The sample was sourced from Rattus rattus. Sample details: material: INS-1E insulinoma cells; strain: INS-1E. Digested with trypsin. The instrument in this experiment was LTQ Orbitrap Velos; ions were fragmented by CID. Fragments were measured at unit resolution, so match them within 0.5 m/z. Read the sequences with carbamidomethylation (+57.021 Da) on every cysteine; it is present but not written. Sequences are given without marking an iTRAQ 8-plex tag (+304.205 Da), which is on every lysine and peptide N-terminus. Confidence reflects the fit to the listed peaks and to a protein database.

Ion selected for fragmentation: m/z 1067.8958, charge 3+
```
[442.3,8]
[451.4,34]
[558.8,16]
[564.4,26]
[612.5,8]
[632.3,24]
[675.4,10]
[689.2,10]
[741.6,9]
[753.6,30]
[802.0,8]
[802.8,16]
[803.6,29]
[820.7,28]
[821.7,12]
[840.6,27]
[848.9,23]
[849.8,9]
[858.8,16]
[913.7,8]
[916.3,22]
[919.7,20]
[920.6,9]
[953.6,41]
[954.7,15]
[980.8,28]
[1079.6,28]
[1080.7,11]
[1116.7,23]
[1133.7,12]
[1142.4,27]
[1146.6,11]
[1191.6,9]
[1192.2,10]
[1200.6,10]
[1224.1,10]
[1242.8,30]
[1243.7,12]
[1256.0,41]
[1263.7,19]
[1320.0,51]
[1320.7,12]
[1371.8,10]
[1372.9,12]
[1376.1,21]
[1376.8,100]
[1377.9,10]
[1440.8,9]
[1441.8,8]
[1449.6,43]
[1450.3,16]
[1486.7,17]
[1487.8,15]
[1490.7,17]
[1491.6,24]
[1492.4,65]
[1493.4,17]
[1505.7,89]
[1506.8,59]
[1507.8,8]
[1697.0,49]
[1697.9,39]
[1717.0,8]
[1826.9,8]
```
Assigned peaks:
y1 +K: 451.4
y2 +L: 564.4
y4 +QQ: 820.7
y5 +V: 919.7
y6 +C: 1079.6
y7 +Y: 1242.8
y8 +E: 1371.8
y9 +D: 1486.7
y11 +PI: 1697.0
y11^2: 848.9
y12^2 +E: 913.7
b1 +H: 442.3
b3 +GL: 612.5
b4 +E: 741.6
b5 +V: 840.6
b6 +I: 953.6
b7 +Y: 1116.7
b7^2: 558.8
b8 +M(+15.99): 1263.7
b8^2: 632.3
b9 +I: 1376.8
b9^2: 689.2
b10 +E: 1505.7
b10^2: 753.6
b11^2 +P: 802.0
b12^2 +I: 858.8
b13^2 +D: 916.3
b14^2 +E: 980.8
b16^2 +YC: 1142.4
b17^2 +V: 1191.6
b18^2 +Q: 1256.0
b19^2 +Q: 1320.0
b20^2 +L: 1376.1
y3-NH3: 675.4
y4-NH3: 803.6
y4 iso1: 821.7
y5 iso1: 920.6
b6 iso1: 954.7
y6 iso1: 1080.7
y7 iso1: 1243.7
b9 iso1: 1377.9
y9 iso1: 1487.8
b10 iso1: 1506.8
y11 iso1: 1697.9
Proposed sequence: HGLEVIYM(+15.99)IEPIDEYCVQQLK, confident, 99%
Chemical formula: C130[13C]14H229N33[15N]2O42S2
Precursor error: -1.7 ppm
Explained intensity: 78%
Bonds covered: 19 of 20
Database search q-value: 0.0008
Order not fixed by the main ion series: G2-L3